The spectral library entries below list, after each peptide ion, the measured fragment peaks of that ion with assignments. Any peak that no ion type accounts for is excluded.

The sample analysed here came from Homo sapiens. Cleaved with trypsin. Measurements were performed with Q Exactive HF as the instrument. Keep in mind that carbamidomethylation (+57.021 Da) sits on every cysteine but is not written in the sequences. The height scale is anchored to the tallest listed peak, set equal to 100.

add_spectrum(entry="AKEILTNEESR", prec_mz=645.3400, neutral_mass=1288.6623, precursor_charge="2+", msms=[(175.119,22.0,"y(1)+"),(200.139,51.2,"b(2)+"),(329.182,47.7,"b(3)+"),(735.321,47.2,"y(6)+"),(848.407,100.0,"y(7)+"),(961.488,54.4,"y(8)+"),(1090.543,82.9,"y(9)+")])
Match confidence: 99%

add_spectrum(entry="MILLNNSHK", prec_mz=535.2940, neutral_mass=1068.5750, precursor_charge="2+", msms=[(104.053,16.3,"imm M"),(110.072,10.0,"imm H"),(129.103,5.9,"y(1)-H2O+"),(130.087,1.5,"y(1)-NH3+"),(147.113,2.5,"y(1)+"),(197.104,1.6,"SH-CO internal"),(199.181,10.8,"IL-CO internal"),(217.137,100.0,"a(2)+"),(225.099,3.4,"SH internal"),(227.176,3.2,"IL internal"),(245.132,33.4,"b(2)+"),(266.161,7.2,"y(2)-H2O+"),(284.171,6.6,"y(2)+"),(356.691,1.9,"y(6)++"),(358.218,3.0,"b(3)+"),(371.204,6.3,"y(3)+"),(413.232,5.3,"y(7)++"),(453.185,1.7,"NNSH internal"),(485.247,2.9,"y(4)+"),(582.263,3.0,"y(5)-NH3+"),(599.291,21.5,"y(5)+"),(695.346,3.1,"y(6)-NH3+"),(712.373,24.0,"y(6)+"),(807.439,1.6,"y(7)-H2O+"),(808.432,2.2,"y(7)-NH3+"),(825.458,36.4,"y(7)+"),(938.540,2.3,"y(8)+")])
Match confidence: 99%

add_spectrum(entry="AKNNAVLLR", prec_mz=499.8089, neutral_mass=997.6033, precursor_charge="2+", msms=[(129.113,5.8,"imm R"),(175.119,30.4,"y(1)+"),(200.140,24.0,"b(2)+"),(288.203,6.6,"y(2)+"),(300.131,5.0,"NNA internal"),(401.288,10.1,"y(3)+"),(411.201,6.2,"b(4)-NH3+"),(464.289,7.7,"y(8)++"),(571.392,19.6,"y(5)+"),(685.432,23.3,"y(6)+"),(782.454,7.6,"y(7)-NH3+"),(799.481,100.0,"y(7)+")])
Match confidence: 99%

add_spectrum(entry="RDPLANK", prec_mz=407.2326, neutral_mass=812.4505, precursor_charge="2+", msms=[(112.087,2.4,"imm R-NH3"),(129.102,100.0,"y(1)-H2O+"),(130.086,31.1,"y(1)-NH3+"),(147.113,32.9,"y(1)+"),(211.144,2.3,"PL internal"),(213.087,5.9,"DP internal"),(243.145,2.9,"y(2)-H2O+"),(244.130,15.4,"y(2)-NH3+"),(255.109,11.7,"b(2)-NH3+"),(261.156,20.0,"y(2)+"),(272.135,62.6,"b(2)+"),(315.165,1.6,"y(3)-NH3+"),(332.193,7.0,"y(3)+"),(369.189,15.5,"b(3)+"),(398.719,9.8,"precursor-NH3++"),(454.278,23.7,"a(4)+"),(482.273,45.8,"b(4)+"),(525.314,42.0,"a(5)+"),(536.284,2.6,"b(5)-NH3+"),(542.330,7.9,"y(5)+"),(553.310,65.0,"b(5)+"),(639.361,12.3,"a(6)+"),(650.329,3.3,"b(6)-NH3+"),(667.353,31.3,"b(6)+")])
Match confidence: 99%